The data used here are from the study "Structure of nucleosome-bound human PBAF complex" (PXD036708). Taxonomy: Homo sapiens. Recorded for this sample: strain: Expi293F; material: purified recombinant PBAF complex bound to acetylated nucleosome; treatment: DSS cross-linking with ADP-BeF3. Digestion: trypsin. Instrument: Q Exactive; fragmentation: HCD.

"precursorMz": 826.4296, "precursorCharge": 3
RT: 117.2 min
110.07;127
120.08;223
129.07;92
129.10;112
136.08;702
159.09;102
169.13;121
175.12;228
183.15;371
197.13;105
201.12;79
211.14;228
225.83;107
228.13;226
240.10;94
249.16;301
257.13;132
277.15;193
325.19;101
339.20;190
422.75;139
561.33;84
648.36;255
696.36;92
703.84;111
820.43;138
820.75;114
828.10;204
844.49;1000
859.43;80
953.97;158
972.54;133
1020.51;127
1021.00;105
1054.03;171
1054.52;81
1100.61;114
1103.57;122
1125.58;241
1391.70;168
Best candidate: [Carbamyl]-AIPLPIQM[Oxidation]YYQQQPVSTSVVR
Match probability: 0.80
Neutral mass: 2476.267 Da
Explained peaks:
* 844.49 = y8
* 136.08 = imm. Y
* 183.15 = int. IP-CO
* 648.36 = y6
* 1125.58 = y19^2
* 211.14 = int. IP
* 175.12 = y1
* 228.13 = b2
* 339.20 = int. PIQ
* 1391.70 = y12
* 422.75 = y8^2
* 820.43 = prec-H2O^3
* 972.54 = y9
* 257.13 = int. QQ
* 1020.51 = y17^2
* 169.13 = int. PV-CO
* 1100.61 = y10
* 820.75 = prec-NH3^3
* 197.13 = int. PV
* 325.19 = b3
* 696.36 = y12^2
* 561.33 = y5